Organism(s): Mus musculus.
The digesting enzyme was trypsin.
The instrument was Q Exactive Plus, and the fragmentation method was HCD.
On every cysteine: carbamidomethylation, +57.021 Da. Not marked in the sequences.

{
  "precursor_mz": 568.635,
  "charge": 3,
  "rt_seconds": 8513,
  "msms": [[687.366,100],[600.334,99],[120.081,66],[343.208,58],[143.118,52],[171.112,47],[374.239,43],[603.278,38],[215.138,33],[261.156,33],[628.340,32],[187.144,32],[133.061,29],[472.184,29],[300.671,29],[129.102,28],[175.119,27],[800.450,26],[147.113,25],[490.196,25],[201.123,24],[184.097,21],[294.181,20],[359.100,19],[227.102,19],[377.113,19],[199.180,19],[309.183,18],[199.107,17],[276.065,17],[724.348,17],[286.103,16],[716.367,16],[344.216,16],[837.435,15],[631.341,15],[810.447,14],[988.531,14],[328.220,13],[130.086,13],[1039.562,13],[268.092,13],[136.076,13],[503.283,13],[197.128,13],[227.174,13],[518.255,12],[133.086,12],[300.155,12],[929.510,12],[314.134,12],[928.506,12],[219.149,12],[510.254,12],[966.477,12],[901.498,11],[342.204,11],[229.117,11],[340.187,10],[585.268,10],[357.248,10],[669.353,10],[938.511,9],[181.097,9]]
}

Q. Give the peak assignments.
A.
y1 +K 147.113
y3 +GG 261.156
y4 +L 374.239
y5 +E 503.283
y6 +P 600.334
y6^2+ 300.671
y7 +S 687.366
y8 +L 800.450
y9 +T 901.498
y10 +S 988.531
b2 +N[Deamidated]C 276.065
b3 +T 377.113
b4 +L 490.196
b5 +L 603.278
b6 +L 716.367
y1-H2O 129.102
y1-NH3 130.086
y7-H2O 669.353
b3-H2O 359.100
b4-H2O 472.184
b5-H2O 585.268
internal-LG-CO 143.118
internal-LG 171.112
internal-TL-CO 187.144
internal-TL-H2O 197.128
internal-PE-CO 199.107
internal-LL-CO 199.180
internal-LS 201.123
internal-TL 215.138
internal-PE 227.102
internal-LL 227.174
internal-ELG 300.155
internal-SPE 314.134
internal-TLL 328.220
internal-PEL 340.187

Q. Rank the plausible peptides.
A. N[Deamidated]CTLLLSTLSPELGGK (secure, 99%)

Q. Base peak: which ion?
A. What appears at m/z 687.366 is y7, namely the last 7 residues (SPELGGK), charge 1+.

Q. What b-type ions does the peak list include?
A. b2, b3, b4, b5 and b6.